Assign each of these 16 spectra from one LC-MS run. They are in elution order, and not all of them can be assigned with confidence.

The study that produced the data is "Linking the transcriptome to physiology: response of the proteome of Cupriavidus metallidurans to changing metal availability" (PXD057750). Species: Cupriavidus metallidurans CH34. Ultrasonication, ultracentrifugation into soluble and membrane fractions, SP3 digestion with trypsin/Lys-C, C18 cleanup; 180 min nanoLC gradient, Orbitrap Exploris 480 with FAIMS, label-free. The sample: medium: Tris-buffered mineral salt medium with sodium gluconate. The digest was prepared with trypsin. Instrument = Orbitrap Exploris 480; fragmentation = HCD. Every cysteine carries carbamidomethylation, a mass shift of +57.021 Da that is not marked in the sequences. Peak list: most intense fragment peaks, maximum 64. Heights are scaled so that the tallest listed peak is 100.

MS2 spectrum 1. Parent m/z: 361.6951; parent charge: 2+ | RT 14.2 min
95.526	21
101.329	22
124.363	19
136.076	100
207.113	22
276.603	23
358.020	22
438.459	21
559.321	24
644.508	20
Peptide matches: {"YAGQGVK": 0.40}
Observed mass: 721.376 Da
Interpreted peaks:
95.526	21	?
101.329	22	?
124.363	19	?
136.076	100	imm Y
207.113	22	a2
276.603	23	?
358.020	22	?
438.459	21	?
559.321	24	y6
644.508	20	?

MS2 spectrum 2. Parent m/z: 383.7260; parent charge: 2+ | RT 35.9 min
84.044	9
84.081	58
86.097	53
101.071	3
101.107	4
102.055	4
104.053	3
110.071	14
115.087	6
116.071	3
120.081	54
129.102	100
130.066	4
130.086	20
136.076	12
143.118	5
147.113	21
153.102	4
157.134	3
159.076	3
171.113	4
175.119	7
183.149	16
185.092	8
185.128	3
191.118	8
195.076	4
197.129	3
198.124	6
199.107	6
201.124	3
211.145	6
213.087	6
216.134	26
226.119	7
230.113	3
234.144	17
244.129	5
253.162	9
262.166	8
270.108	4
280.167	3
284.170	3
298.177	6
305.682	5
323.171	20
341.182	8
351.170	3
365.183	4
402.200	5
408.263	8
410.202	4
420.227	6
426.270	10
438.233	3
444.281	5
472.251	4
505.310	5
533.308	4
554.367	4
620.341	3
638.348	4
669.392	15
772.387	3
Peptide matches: none found
Observed mass: 765.437 Da

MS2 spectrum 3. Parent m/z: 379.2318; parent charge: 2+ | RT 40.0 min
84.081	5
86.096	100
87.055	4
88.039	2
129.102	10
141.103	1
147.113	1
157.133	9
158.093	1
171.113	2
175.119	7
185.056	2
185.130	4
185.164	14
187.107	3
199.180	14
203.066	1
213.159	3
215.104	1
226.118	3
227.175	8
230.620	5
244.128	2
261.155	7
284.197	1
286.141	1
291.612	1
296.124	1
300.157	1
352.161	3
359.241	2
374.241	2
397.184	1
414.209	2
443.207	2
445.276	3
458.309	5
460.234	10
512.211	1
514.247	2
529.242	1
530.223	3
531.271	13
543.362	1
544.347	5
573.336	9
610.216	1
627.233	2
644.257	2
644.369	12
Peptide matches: {"LADVAIR": 0.70}
Observed mass: 756.449 Da
Interpreted peaks:
84.081	5	?
86.096	100	imm L/I
87.055	4	?
88.039	2	imm D
129.102	10	?
141.103	1	?
147.113	1	?
157.133	9	a2
158.093	1	y1-NH3
171.113	2	internal VA
175.119	7	y1
185.056	2	?
185.130	4	b2
185.164	14	?
187.107	3	internal DV-CO
199.180	14	?
203.066	1	?
213.159	3	?
215.104	1	internal DV
226.118	3	?
227.175	8	?
230.620	5	?
244.128	2	?
261.155	7	?
284.197	1	internal VAI
286.141	1	internal ADV
291.612	1	?
296.124	1	?
300.157	1	b3
352.161	3	?
359.241	2	y3
374.241	2	?
397.184	1	?
414.209	2	?
443.207	2	?
445.276	3	?
458.309	5	y4
460.234	10	?
512.211	1	?
514.247	2	?
529.242	1	?
530.223	3	?
531.271	13	?
543.362	1	?
544.347	5	?
573.336	9	y5
610.216	1	?
627.233	2	?
644.257	2	?
644.369	12	y6

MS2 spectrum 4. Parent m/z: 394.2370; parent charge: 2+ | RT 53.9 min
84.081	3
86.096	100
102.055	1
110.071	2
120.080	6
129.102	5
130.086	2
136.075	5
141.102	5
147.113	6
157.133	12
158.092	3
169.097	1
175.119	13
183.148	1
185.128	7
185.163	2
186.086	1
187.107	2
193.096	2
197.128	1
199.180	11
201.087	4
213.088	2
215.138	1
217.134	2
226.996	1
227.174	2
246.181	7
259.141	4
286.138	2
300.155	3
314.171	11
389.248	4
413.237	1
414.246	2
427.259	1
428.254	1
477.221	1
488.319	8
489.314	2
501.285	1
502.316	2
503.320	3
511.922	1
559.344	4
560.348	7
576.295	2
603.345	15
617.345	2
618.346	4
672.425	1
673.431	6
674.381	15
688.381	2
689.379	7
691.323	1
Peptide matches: no peptide assigned
Observed mass: 786.459 Da

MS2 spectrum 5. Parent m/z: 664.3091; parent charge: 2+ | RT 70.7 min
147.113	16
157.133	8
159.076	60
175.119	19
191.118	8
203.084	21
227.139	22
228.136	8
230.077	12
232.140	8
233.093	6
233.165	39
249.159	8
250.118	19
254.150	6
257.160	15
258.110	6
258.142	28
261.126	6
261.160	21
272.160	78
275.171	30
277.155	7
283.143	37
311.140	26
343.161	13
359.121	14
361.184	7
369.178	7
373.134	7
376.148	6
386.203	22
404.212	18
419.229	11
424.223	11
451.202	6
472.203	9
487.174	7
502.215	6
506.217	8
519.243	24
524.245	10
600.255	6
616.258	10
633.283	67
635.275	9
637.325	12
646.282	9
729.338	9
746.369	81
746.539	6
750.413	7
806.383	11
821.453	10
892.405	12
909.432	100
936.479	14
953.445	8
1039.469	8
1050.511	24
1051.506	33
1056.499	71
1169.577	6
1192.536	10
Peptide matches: {"NYPFTCLEQR": 0.75}
Observed mass: 1326.604 Da
Interpreted peaks:
147.113	16	?
157.133	8	?
159.076	60	?
175.119	19	y1
191.118	8	?
203.084	21	?
227.139	22	?
228.136	8	?
230.077	12	?
232.140	8	?
233.093	6	?
233.165	39	?
249.159	8	?
250.118	19	a2
254.150	6	?
257.160	15	?
258.110	6	?
258.142	28	?
261.126	6	?
261.160	21	?
272.160	78	?
275.171	30	?
277.155	7	?
283.143	37	?
311.140	26	?
343.161	13	?
359.121	14	?
361.184	7	?
369.178	7	?
373.134	7	?
376.148	6	?
386.203	22	?
404.212	18	?
419.229	11	?
424.223	11	?
451.202	6	?
472.203	9	?
487.174	7	?
502.215	6	?
506.217	8	?
519.243	24	?
524.245	10	?
600.255	6	?
616.258	10	?
633.283	67	?
635.275	9	?
637.325	12	?
646.282	9	?
729.338	9	?
746.369	81	?
746.539	6	?
750.413	7	?
806.383	11	y6
821.453	10	?
892.405	12	?
909.432	100	?
936.479	14	?
953.445	8	y7
1039.469	8	?
1050.511	24	y8
1051.506	33	?
1056.499	71	?
1169.577	6	?
1192.536	10	?
Probable second peptide in the scan: SAIFYLNDEQK (2+), giving y1 147.113, b2 159.076, b3 272.160, y2 275.171, y3 404.212, b4 419.229, y4 519.243, y5 633.283, y6 746.369, y7 909.432, y8 1056.499, y9 1169.577

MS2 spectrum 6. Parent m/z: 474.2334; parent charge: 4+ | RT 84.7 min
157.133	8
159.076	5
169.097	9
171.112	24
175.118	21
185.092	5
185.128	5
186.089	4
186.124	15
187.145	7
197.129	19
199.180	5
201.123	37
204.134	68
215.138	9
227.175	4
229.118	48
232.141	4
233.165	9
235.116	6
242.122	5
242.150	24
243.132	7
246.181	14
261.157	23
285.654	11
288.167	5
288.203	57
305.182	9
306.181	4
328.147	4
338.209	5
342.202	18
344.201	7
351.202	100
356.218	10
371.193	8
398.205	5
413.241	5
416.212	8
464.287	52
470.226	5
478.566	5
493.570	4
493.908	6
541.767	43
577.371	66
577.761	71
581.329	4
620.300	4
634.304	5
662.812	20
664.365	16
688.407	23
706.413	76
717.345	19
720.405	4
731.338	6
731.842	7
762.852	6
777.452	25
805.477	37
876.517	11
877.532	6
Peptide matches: no peptide assigned
Observed mass: 1892.904 Da

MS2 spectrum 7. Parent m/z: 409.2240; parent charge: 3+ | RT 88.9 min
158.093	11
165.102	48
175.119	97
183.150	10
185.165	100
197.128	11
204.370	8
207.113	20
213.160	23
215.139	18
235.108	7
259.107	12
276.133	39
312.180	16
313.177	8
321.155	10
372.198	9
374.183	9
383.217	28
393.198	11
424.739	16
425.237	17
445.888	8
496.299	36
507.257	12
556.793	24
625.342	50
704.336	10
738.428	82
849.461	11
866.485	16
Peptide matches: unknown
Observed mass: 1224.650 Da

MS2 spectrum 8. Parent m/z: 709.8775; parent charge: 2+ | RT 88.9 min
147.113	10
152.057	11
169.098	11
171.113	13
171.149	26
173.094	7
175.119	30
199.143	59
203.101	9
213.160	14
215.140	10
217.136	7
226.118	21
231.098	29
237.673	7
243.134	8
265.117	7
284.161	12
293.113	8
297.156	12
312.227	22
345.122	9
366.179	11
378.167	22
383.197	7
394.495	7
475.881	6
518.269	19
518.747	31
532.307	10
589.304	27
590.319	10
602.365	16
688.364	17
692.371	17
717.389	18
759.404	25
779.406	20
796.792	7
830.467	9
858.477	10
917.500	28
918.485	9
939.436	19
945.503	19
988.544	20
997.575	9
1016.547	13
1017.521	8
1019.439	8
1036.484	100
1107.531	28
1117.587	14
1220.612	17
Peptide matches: {"VVLAPCSPFSVSR": 0.98}
Precursor mass error: +1.2 ppm
Observed mass: 1417.740 Da
Interpreted peaks:
147.113	10	?
152.057	11	?
169.098	11	?
171.113	13	?
171.149	26	a2
173.094	7	?
175.119	30	y1
199.143	59	b2
203.101	9	?
213.160	14	?
215.140	10	?
217.136	7	?
226.118	21	?
231.098	29	?
237.673	7	?
243.134	8	?
265.117	7	?
284.161	12	?
293.113	8	?
297.156	12	?
312.227	22	b3
345.122	9	internal PCS
366.179	11	?
378.167	22	?
383.197	7	?
394.495	7	?
475.881	6	?
518.269	19	?
518.747	31	y9²⁺
532.307	10	?
589.304	27	?
590.319	10	?
602.365	16	?
688.364	17	?
692.371	17	y6
717.389	18	?
759.404	25	?
779.406	20	y7
796.792	7	?
830.467	9	?
858.477	10	?
917.500	28	?
918.485	9	?
939.436	19	y8
945.503	19	?
988.544	20	?
997.575	9	?
1016.547	13	?
1017.521	8	?
1019.439	8	?
1036.484	100	y9
1107.531	28	y10
1117.587	14	?
1220.612	17	y11
Probable second peptide in the scan: TEFVIQPAPQASVAVAGSQAR (3+), giving b2 231.098, b3 378.167, y5 518.269, y6 589.304, b5 590.319, y9 858.477, y11 1016.547

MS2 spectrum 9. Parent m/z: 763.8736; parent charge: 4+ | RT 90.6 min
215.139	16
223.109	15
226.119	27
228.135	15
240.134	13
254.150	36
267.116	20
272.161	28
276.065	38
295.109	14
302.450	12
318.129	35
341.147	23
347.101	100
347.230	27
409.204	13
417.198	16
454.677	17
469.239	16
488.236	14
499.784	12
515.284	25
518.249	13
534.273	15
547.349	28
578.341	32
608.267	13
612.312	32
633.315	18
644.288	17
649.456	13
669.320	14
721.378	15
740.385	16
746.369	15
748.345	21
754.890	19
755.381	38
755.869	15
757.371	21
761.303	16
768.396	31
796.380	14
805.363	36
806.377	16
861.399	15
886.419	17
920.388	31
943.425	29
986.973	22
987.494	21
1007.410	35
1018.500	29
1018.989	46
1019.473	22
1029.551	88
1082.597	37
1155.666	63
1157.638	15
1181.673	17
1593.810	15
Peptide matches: unidentified
Observed mass: 3051.465 Da

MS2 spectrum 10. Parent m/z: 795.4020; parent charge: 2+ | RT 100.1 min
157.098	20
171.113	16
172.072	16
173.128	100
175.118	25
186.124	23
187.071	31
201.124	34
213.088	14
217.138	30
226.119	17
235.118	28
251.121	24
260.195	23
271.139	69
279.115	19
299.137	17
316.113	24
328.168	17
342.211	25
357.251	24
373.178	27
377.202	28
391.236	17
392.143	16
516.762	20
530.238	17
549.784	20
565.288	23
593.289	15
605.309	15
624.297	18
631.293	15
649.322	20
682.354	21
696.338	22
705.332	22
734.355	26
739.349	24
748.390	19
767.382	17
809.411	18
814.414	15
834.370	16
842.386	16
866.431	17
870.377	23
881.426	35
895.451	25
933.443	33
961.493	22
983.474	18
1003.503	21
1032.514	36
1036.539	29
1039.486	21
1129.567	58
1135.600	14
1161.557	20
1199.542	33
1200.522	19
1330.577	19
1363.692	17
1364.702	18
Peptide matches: unassigned
Observed mass: 1588.789 Da

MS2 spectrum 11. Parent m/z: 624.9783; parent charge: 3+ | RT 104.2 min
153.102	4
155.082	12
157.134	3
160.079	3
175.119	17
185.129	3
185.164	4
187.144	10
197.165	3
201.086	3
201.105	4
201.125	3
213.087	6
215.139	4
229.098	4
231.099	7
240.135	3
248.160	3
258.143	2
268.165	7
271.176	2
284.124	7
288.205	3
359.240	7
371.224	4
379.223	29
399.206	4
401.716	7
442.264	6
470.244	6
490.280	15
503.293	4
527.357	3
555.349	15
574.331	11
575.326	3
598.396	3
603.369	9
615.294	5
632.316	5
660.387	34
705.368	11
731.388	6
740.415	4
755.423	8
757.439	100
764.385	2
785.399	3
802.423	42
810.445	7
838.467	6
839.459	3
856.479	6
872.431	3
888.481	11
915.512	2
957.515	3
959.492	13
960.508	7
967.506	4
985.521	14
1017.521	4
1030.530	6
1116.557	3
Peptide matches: unknown
Observed mass: 1871.913 Da
Some peaks fit a peptide that may have been co-isolated: KEIAIAETEMPGLMAIR (3+), giving y1 175.119, b2 258.143, y2 288.205, y3 359.240, b4 442.264, y4 490.280, b5 555.349, y5 603.369, y6 660.387, y7 757.439, b8 856.479, y8 888.481, b9 985.521, y9 1017.521, b10 1116.557

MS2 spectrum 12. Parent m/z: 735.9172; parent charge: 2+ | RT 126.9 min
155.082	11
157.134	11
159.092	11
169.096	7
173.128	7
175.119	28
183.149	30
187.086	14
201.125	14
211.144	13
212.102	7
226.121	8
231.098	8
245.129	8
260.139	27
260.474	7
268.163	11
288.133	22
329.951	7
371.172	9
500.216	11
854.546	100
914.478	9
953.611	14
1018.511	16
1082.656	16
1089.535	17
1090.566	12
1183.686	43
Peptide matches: {"TWTEVPVLVLSAR": 0.90}
Precursor mass error: -3.0 ppm
Observed mass: 1469.820 Da
Interpreted peaks:
155.082	11	?
157.134	11	?
159.092	11	imm W
169.096	7	?
173.128	7	internal LS-CO
175.119	28	y1
183.149	30	?
187.086	14	?
201.125	14	internal LS
211.144	13	?
212.102	7	?
226.121	8	?
231.098	8	internal TE
245.129	8	?
260.139	27	a2
260.474	7	?
268.163	11	?
288.133	22	b2
329.951	7	?
371.172	9	b3-H2O
500.216	11	b4-H2O
854.546	100	y8
914.478	9	?
953.611	14	y9
1018.511	16	?
1082.656	16	y10
1089.535	17	?
1090.566	12	?
1183.686	43	y11

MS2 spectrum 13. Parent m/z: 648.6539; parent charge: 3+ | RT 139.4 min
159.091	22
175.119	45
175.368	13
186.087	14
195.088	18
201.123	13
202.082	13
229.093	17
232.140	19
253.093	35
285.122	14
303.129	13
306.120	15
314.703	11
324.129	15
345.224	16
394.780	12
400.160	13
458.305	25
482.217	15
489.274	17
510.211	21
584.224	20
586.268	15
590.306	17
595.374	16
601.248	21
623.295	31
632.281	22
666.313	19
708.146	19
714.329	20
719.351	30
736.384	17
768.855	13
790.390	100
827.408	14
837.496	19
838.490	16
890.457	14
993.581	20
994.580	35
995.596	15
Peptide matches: {"QEDLDLLNNVAENIMGR": 0.98}
Precursor mass error: -1.0 ppm
Observed mass: 1942.940 Da
Interpreted peaks:
159.091	22	?
175.119	45	y1
175.368	13	?
186.087	14	?
195.088	18	?
201.123	13	?
202.082	13	?
229.093	17	?
232.140	19	y2
253.093	35	?
285.122	14	?
303.129	13	?
306.120	15	?
314.703	11	?
324.129	15	?
345.224	16	?
394.780	12	?
400.160	13	?
458.305	25	?
482.217	15	?
489.274	17	?
510.211	21	?
584.224	20	b5-NH3
586.268	15	?
590.306	17	y5
595.374	16	?
601.248	21	b5
623.295	31	?
632.281	22	?
666.313	19	?
708.146	19	?
714.329	20	b6
719.351	30	y6
736.384	17	?
768.855	13	?
790.390	100	y7
827.408	14	b7
837.496	19	?
838.490	16	?
890.457	14	?
993.581	20	?
994.580	35	?
995.596	15	?

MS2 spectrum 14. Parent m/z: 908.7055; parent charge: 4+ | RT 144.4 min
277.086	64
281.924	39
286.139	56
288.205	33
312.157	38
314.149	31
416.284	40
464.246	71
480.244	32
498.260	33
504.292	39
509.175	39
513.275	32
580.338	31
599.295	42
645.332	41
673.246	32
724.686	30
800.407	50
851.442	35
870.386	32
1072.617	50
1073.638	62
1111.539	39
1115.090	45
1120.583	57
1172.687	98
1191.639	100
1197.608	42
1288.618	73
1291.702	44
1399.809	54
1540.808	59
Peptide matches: unidentified
Observed mass: 3630.793 Da

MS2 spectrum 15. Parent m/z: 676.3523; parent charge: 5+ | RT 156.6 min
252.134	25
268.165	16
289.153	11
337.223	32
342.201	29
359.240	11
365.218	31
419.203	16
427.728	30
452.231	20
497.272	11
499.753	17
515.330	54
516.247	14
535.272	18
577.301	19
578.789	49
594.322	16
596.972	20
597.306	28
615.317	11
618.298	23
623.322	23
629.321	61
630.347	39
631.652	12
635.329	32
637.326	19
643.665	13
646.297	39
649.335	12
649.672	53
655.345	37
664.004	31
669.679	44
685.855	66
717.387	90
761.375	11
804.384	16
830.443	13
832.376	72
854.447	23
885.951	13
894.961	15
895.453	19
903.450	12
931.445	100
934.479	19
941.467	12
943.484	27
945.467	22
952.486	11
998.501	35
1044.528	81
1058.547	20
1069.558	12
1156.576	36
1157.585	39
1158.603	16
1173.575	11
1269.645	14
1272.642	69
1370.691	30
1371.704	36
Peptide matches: unknown
Observed mass: 3376.725 Da

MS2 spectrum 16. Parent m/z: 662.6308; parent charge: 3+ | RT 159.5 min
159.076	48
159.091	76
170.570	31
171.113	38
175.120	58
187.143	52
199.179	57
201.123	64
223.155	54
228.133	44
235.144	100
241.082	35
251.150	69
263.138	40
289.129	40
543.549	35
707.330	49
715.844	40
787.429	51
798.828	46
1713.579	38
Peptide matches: no reliable match
Observed mass: 1984.871 Da